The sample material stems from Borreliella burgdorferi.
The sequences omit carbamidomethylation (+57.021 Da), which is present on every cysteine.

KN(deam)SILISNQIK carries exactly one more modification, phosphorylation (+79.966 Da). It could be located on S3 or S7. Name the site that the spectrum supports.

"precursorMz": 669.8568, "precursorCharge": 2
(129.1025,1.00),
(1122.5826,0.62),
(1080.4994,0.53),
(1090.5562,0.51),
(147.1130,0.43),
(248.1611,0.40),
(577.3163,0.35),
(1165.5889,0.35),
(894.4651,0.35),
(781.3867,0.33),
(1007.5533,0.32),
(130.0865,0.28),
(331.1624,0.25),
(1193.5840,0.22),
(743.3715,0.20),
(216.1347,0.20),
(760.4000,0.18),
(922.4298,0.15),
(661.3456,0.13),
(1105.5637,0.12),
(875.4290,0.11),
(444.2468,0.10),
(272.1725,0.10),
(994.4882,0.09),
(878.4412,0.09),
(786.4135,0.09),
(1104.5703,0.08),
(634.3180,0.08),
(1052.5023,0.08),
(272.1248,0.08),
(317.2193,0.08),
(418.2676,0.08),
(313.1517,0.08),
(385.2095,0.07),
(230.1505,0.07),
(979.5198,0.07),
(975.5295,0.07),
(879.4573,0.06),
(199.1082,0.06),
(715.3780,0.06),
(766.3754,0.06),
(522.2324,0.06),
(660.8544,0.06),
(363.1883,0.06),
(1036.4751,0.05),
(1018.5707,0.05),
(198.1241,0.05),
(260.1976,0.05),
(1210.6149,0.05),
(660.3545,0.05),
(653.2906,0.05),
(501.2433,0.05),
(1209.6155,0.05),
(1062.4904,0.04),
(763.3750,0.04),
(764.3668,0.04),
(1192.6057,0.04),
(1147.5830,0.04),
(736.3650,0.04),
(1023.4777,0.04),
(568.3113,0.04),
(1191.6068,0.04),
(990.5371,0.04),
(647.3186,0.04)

With the modification on S7 there is a fit to b3 at 331.1624 and b4 at 444.2468; with it on S3 there is not. The residue carrying it is S7: KN(deam)SILIS(ph)NQIK.

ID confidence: 95%
What each peak is:
- 129.1025: y1-H2O
- 130.0865: y1-NH3
- 147.1130: y1
- 216.1347: a2
- 260.1976: y2
- 313.1517: b3-H2O
- 331.1624: b3
- 444.2468: b4
- 660.8544: precursor-H2O 2+
- 661.3456: precursor-NH3 2+
- 764.3668: y6-H2O
- 878.4412: y7-NH3
- 879.4573: y7-NH3 isotope
- 990.5371: y8-H2O
- 1062.4904: b9-NH3
- 1192.6057: b10
- 1193.5840: y10-NH3
- 1210.6149: y10